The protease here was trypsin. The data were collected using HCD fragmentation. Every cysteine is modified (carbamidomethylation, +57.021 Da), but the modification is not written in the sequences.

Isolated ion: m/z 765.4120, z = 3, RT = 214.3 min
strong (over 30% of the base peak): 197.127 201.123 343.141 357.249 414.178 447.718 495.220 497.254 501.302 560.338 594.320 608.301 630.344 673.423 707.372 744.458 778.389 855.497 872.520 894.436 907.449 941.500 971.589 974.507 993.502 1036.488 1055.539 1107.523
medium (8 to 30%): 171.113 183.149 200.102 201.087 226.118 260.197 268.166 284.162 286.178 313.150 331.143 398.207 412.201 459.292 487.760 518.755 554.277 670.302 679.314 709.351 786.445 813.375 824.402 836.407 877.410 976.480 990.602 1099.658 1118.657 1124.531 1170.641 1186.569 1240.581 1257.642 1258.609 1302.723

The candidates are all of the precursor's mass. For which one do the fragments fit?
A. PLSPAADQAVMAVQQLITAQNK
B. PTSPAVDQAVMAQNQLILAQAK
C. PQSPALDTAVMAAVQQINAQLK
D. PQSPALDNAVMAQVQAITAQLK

Choose D, PQSPALDNAVMAQVQAITAQLK.

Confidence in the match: 99%
Interpreted peaks: y2 = 260.197 | y4 = 459.292 | y5 = 560.338 | y6 = 673.423 | y7 = 744.458 | y8 = 872.520 | y9 = 971.589 | y10 = 1099.658 | b2 = 226.118 | b3 = 313.150 | b6 = 594.320 | b7 = 709.351 | b9 = 894.436 | b10 = 993.502 | b11 = 1124.531 | y8-NH3 = 855.497 | b9-NH3 = 877.410 | b10-NH3 = 976.480 | b11-NH3 = 1107.523 | internal AIT-H2O = 268.166 | internal AIT = 286.178 | internal MAQ = 331.143